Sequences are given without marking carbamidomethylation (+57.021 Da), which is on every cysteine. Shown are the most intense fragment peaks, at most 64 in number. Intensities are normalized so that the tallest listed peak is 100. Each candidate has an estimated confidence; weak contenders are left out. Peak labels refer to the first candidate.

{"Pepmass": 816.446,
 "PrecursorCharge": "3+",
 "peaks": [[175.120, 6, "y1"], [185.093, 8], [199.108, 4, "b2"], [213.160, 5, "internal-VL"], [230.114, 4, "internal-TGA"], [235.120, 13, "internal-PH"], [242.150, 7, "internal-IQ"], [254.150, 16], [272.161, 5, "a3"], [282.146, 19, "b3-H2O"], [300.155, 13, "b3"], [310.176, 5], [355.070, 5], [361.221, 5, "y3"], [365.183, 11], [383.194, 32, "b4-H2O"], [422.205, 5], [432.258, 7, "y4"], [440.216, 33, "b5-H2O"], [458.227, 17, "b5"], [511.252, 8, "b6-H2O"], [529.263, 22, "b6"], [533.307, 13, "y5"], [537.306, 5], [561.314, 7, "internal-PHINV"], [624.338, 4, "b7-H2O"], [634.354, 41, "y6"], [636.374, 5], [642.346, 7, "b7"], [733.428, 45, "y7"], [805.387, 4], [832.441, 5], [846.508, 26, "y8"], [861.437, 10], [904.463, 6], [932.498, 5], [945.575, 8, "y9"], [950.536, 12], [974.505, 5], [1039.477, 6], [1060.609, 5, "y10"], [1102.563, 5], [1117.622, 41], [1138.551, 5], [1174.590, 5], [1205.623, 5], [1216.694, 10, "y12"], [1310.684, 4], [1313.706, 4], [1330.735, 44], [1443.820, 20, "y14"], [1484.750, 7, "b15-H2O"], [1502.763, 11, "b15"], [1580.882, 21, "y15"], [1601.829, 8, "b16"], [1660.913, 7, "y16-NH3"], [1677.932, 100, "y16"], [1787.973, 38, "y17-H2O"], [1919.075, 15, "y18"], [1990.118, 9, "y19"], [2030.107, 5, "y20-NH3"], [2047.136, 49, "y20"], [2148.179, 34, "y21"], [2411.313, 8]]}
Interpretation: (+27.99)-IGTTGAIQPHINVGDVLVTTASVR
Assignment confidence: 0.85
Competing matches: none of these 0.15
Calculated monoisotopic mass: 2446.3180 Da | Bonds covered: 19 of 23 | Precursor neutral mass: 2446.316 Da

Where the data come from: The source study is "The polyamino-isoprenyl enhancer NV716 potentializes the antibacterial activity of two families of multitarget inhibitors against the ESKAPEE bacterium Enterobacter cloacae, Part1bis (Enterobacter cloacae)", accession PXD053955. Biological source: Enterobacter cloacae. Conditions of this sample: strain: ATCC 23355; material: cell lysate; extract: streptavidin enrichment of click-labelled proteins. enzyme=trypsin. Instrument = Q Exactive Plus. Fragment m/z values are singly charged equivalents where a charge could be assigned, and as recorded otherwise.